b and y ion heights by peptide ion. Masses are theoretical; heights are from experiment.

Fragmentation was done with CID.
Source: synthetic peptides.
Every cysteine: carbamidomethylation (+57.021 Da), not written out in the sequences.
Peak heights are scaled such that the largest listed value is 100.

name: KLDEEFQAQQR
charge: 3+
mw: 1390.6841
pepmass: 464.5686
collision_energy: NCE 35
mzs: [152.092,175.119,179.110,216.122,242.186,243.632,251.640,303.178,308.153,315.670,357.213,381.687,389.204,431.236,445.716,453.725,481.235,486.256,502.273,518.246,545.264,575.760,609.293,615.298,630.332,632.302,762.367,777.400,890.425,906.443,961.463,1089.521]
intensities: [1,4,1,4,3,2,12,21,1,19,4,17,14,46,61,5,43,7,100,1,11,2,7,51,20,3,33,1,11,1,3,1]
label: ["y2++","y1","b3++","y3++","b2","b4++","y4++","y2","b5++","y5++","b3","b6++","y6++","y3","b7++","y7++","b8++","b4","y4","y8++","b9++","y9++","b10++","b5","y5","y10++","b6","y6","b7","y7","b8","b9"]

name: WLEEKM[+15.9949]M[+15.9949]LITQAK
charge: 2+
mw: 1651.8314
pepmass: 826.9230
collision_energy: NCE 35
mzs: [300.171,337.216,346.208,429.213,447.256,484.251,547.256,548.299,558.256,560.340,603.799,612.820,654.322,673.424,677.341,686.351,718.352,733.883,753.870,820.460,833.386,967.495,980.422,1093.506,1095.590,1206.590,1224.633,1307.637,1353.675,1435.696,1506.733]
intensities: [21,1,11,34,94,10,14,13,49,33,24,32,20,19,94,18,28,31,31,9,6,58,9,19,45,100,47,26,39,21,12]
label: ["b2","y6++","y3","b3","y4","y8++","b8++","y9++","b4","y5","b9++","y10++","b10++","y6","y11++","b5","b11++","y12++","b12++","y7","b6","y8","b7","b8","y9","b9","y10","b10","y11","b11","b12"]

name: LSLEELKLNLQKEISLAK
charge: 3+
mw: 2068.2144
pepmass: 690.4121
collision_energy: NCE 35
mzs: [201.123,218.150,266.179,314.207,331.234,394.747,407.239,418.266,443.250,458.777,515.319,520.803,531.350,572.293,572.340,577.345,628.882,641.374,660.393,685.377,705.422,749.472,769.943,788.488,813.993,870.001,878.514,916.546,926.543,926.556,935.056,962.062,978.572,1029.630,1040.599,1143.673,1153.683,1256.757,1281.741,1384.852,1409.836,1497.936,1538.879,1626.979,1651.963,1738.995]
intensities: [2,2,1,1,2,4,1,6,3,2,7,2,9,17,17,5,22,4,24,1,1,45,9,21,74,27,100,9,22,22,95,7,55,3,8,4,8,3,6,1,1,1,1,1,1,1]
label: ["b2","y2","y5++","b3","y3","y7++","b7++","y4","b4","y8++","y9++","b9++","y5","b5","y10++","b10++","y11++","b11++","y6","b6","b12++","y13++","b13++","y7","y14++","b15++","y15++","y8","b16++","b8","y16++","b17++","y17++","y9","b9","y10","b10","y11","b11","y12","b12","y13","b13","y14","b14","b15"]

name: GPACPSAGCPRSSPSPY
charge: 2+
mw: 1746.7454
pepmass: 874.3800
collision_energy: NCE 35
mzs: [279.134,366.166,386.149,463.219,483.202,525.737,550.251,554.248,556.242,570.234,599.758,633.283,637.283,641.271,643.274,681.809,691.801,698.293,735.317,761.824,783.843,793.384,797.343,845.869,858.323,890.437,955.376,1050.467,1107.489,1111.477,1178.526,1198.509,1265.558,1285.541,1362.611,1382.594,1469.626,1522.641,1593.678]
intensities: [8,2,15,4,2,1,2,1,1,2,1,2,1,6,2,21,2,4,12,33,21,2,2,4,11,32,1,11,36,3,12,3,7,13,100,1,9,3,3]
label: ["y2","y3","b4","y4","b5","y9++","y5","y10++","b11++","b6","b12++","y12++","y6","b7","b13++","y13++","b14++","b8","b15++","y14++","b16++","y7","y15++","y16++","b9","y8","b10","y9","y10","b11","y11","b12","y12","b13","y13","b14","b15","y14","y15"]

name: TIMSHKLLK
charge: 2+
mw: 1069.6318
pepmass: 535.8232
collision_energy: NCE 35
mzs: [215.139,251.192,260.197,319.721,346.180,349.686,363.237,373.281,406.228,428.757,433.212,462.770,485.299,501.376,570.270,638.435,698.365,725.467,811.449,856.507,924.534,969.591]
intensities: [25,2,8,4,4,2,4,11,8,82,4,17,19,13,7,17,13,39,22,100,45,1]
label: ["b2","y4++","y2","y5++","b3","b6++","y6++","y3","b7++","y7++","b4","b8++","y8++","y4","b5","y5","b6","y6","b7","y7","b8","y8"]

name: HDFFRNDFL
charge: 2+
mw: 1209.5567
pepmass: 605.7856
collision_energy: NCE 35
mzs: [253.093,274.119,279.170,332.674,352.169,394.197,400.162,406.208,409.191,466.704,508.240,537.256,540.238,547.230,664.341,703.331,811.410,817.374,932.401,958.478,1073.505,1079.469]
intensities: [29,1,4,1,1,1,6,1,3,100,1,1,51,4,8,3,19,1,8,55,39,2]
label: ["b2","b4++","y2","y5++","b5++","y3","b3","y6++","b6++","b7++","y4","y8++","b8++","b4","y5","b5","y6","b6","b7","y7","y8","b8"]

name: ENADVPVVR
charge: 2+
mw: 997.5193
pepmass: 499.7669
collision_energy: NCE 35
mzs: [175.119,235.658,244.093,274.187,285.192,315.130,373.256,378.224,430.157,435.246,470.309,529.225,569.377,626.278,684.404,725.346,755.441,824.415,869.484]
intensities: [3,1,2,3,1,1,2,1,1,1,100,5,8,1,7,1,6,1,1]
label: ["y1","y4++","b2","y2","y5++","b3","y3","y7++","b4","y8++","y4","b5","y5","b6","y6","b7","y7","b8","y8"]

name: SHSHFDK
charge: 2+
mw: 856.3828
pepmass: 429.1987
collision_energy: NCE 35
mzs: [147.113,225.098,262.140,298.632,312.130,317.153,356.146,385.683,409.208,449.189,546.267,596.258,633.299,711.284,770.358]
intensities: [11,68,10,3,8,1,12,26,16,7,29,10,100,41,1]
label: ["y1","b2","y2","b5++","b3","y5++","b6++","y6++","y3","b4","y4","b5","y5","b6","y6"]

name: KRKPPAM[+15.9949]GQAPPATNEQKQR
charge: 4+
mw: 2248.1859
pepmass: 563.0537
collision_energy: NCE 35
mzs: [175.119,187.115,203.139,207.153,216.140,255.679,268.144,275.830,280.169,285.203,301.826,303.178,304.206,325.505,337.524,339.724,344.690,361.203,390.207,393.554,401.712,413.242,413.298,425.905,431.272,441.753,449.584,452.236,456.572,475.580,483.266,487.754,505.782,510.351,521.280,536.281,541.300,548.270,559.331,580.621,584.807,589.827,607.404,612.972,620.326,638.353,649.679,655.671,673.872,678.441,684.355,688.374,692.365,707.704,712.866,724.396,781.417,786.383,802.417,821.902,825.476,845.938,870.428,882.498,903.464,909.968,918.955,974.501,983.002,1010.556,1071.554,1081.594,1168.607,1178.646,1239.644]
intensities: [2,1,1,1,1,1,1,1,2,2,1,6,1,1,1,4,2,2,4,7,5,5,5,4,9,2,1,7,1,1,3,1,11,8,1,8,100,4,1,1,27,10,2,2,7,2,1,3,24,2,1,10,5,1,7,8,3,3,12,1,1,7,1,1,5,3,1,3,1,1,3,2,1,1,1]
label: ["y1","y4+++","b5+++","b3++","y3++","b4++","y6+++","b7+++","y4++","b2","y7+++","y2","b5++","y8+++","b9+++","b6++","y5++","b10+++","y10+++","b11+++","y6++","b7++","b3","b12+++","y3","b8++","b13+++","y7++","y12+++","y13+++","b14+++","y8++","b9++","b4","b15+++","y9++","b10++","y15+++","y4","y16+++","y10++","b11++","b5","y17+++","y11++","b12++","b18+++","y18+++","b13++","b6","y12++","y5","b19+++","y19+++","y13++","b14++","b15++","y14++","y6","y15++","b7","b16++","y16++","b8","y7","b17++","y17++","y8","y18++","b9","y9","b10","y10","b11","y11"]

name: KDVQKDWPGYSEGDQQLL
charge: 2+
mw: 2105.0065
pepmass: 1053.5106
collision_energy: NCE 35
mzs: [343.198,373.245,471.256,501.303,599.351,609.301,616.330,673.352,714.378,717.338,745.849,802.394,803.363,818.386,867.392,882.415,889.426,900.457,931.421,931.950,987.963,997.510,1052.490,1054.532,1109.511,1206.564,1217.595,1304.627,1392.643,1433.670,1490.691,1507.670,1605.718,1635.765,1733.777,1763.823,1861.835,1862.892,1977.919]
intensities: [2,1,4,4,13,1,1,3,19,1,1,4,7,1,6,16,12,72,29,29,72,9,1,1,4,100,28,7,37,13,3,3,25,5,4,1,1,2,1]
label: ["b3","y3","b4","y4","b5","b10++","y5","y6","b6","b12++","b13++","y7","b14++","y14++","b15++","y15++","y8","b7","b16++","y16++","b17++","b8","y9","b9","y10","y11","b10","b11","y12","b12","b13","y13","b14","y14","b15","y15","b16","y16","y17"]

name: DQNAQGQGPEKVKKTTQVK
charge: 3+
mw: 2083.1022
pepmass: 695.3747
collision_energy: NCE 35
mzs: [238.147,244.093,246.181,352.719,358.136,374.240,416.766,429.173,466.300,475.287,530.348,557.231,576.335,577.265,614.253,626.799,643.396,671.906,704.430,735.936,742.311,764.446,799.333,828.476,832.525,855.942,863.994,896.386,919.971,921.016,931.594,969.506,985.045,1025.428,1059.688,1153.523,1252.592,1285.784,1342.805,1380.687,1470.864,1508.782,1527.885]
intensities: [1,12,1,1,7,1,2,12,3,3,11,3,10,4,27,2,6,43,11,4,2,92,3,35,9,10,60,1,7,100,3,29,1,1,1,1,2,1,1,1,1,1,1]
label: ["y4++","b2","y2","y6++","b3","y3","y7++","b4","y8++","y4","y9++","b5","y5","b11++","b6","b12++","y11++","y12++","y6","y13++","b7","y14++","b8","y15++","y7","b16++","y16++","b9","b17++","y17++","y8","b18++","y18++","b10","y9","b11","b12","y11","y12","b13","y13","b14","y14"]

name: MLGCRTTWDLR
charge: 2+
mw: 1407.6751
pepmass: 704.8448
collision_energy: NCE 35
mzs: [245.132,288.203,302.153,345.682,360.170,396.206,403.230,410.694,462.184,474.257,503.733,554.272,561.247,582.783,589.309,617.789,618.285,690.357,719.333,791.405,820.380,947.506,1006.460,1107.536,1121.487,1164.558,1234.571,1277.642]
intensities: [1,48,1,1,1,1,1,1,1,1,1,1,1,1,1,1,2,1,1,2,1,1,1,1,100,1,3,1]
label: ["b2","y2","b3","y5++","b6++","y6++","y3","b7++","b4","y7++","b8++","y8++","b9++","y9++","y4","b10++","b5","y5","b6","y6","b7","y7","b8","y8","b9","y9","b10","y10"]